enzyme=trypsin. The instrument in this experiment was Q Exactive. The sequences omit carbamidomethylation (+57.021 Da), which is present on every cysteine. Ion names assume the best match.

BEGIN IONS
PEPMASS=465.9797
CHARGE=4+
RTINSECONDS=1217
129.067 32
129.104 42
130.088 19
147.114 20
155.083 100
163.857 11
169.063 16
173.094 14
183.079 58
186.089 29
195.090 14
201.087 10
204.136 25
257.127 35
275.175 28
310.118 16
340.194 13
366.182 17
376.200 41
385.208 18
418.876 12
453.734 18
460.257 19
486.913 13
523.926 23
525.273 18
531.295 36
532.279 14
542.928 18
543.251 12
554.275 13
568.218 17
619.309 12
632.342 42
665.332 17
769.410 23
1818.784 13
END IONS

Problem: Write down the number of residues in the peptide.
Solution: Residues: 18.

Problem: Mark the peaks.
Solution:
y1 147.114
y2 204.136
y3 275.175
y5 460.257
y6 531.295
y7 632.342
y8 769.410
y8 2+ 385.208
y9 2+ 453.734
y16 3+ 554.275
b2 201.087
y1-H2O 129.104
y1-NH3 130.088
y8-H2O 2+ 376.200
b2-H2O 183.079
a2 173.094
internal AG 129.067
internal GQ 186.089
internal GH 195.090
internal AGQ 257.127
internal GHD 310.118
internal HDI 366.182

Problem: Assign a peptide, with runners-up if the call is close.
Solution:
1. EAGQFGHDIHHTAGQAGK 99%

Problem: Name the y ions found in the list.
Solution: y1, y2, y3, y5, y6, y7, y8, y9 and y16.